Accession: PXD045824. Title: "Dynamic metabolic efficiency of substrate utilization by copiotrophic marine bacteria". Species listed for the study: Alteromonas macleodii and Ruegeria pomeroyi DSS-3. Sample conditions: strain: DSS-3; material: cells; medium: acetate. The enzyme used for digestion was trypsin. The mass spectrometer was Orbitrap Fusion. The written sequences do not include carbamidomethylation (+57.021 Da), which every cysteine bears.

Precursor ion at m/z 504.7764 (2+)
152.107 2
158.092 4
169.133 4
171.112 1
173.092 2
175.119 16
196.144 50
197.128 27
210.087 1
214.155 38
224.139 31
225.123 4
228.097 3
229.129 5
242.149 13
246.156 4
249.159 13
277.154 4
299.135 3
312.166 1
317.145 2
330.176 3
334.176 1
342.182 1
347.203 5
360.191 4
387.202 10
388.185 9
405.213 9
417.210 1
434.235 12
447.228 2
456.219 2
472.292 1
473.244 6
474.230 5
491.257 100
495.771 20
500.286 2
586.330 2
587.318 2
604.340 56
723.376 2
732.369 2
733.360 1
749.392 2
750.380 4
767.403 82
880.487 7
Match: QLYLGSTAR
Estimated confidence: very high
Molecular formula: C44H73N13O14
Cleavages seen: 8 of 8
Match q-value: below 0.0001
Source protein: Citrate synthase (gltA, Q5LRH1)
Protein positions: 415-423
Observed mass: 1007.538 Da
Residues whose order the peaks leave open: none
Peak assignments:
ion	m/z
y1-NH3	158.092
LG internal	171.112
TA internal	173.092
y1	175.119
a2	214.155
b2-H2O	224.139
b2-NH3	225.123
y2-NH3	229.129
b2	242.149
y2	246.156
LY-CO internal	249.159
LY internal	277.154
GSTA internal	317.145
y3-NH3	330.176
YLG internal	334.176
y3	347.203
b3-H2O	387.202
b3-NH3	388.185
b3	405.213
y4-NH3	417.210
y4	434.235
y5-H2O	473.244
y5-NH3	474.230
y5	491.257
precursor-H2O 2+	495.771
b4-H2O	500.286
y6-H2O	586.330
y6-NH3	587.318
y6	604.340
y7-H2O	749.392
y7-NH3	750.380
y7	767.403
y8	880.487